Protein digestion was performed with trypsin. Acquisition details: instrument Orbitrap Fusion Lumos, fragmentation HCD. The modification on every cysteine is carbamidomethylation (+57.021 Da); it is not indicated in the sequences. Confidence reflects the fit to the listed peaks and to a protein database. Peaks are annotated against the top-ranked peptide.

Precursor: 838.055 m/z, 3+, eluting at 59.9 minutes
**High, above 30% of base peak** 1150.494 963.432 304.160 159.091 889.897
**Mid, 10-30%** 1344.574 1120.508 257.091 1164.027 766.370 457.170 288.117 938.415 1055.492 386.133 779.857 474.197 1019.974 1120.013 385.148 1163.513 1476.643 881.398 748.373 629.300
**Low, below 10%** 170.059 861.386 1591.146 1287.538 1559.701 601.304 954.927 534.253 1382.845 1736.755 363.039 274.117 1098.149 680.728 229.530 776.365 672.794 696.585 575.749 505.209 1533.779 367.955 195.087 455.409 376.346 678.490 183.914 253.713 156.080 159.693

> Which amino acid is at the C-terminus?
R (arginine).

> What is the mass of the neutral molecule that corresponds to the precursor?
Computed: 2511.143 Da. Method: (m/z − 1.00728) × 3.

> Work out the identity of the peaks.
y2 304.160 | y6 766.370 | y7 881.398 | y8 938.415 | y10 1150.494 | y10++ 575.749 | y12 1344.574 | y12++ 672.794 | y14++ 779.857 | y15++ 861.386 | y16++ 889.897 | y17++ 963.432 | y18++ 1019.974 | y20++ 1120.013 | b2 274.117 | b4 474.197 | y17-NH3++ 954.927 | b3-H2O 385.148 | internal-GH 195.087 | internal-SEA 288.117 | imm W 159.091 | y20++ isotope 1120.508

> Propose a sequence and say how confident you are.
WSEALFGYTIGHPDGDLSFDER 0.99

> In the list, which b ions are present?
b2 and b4.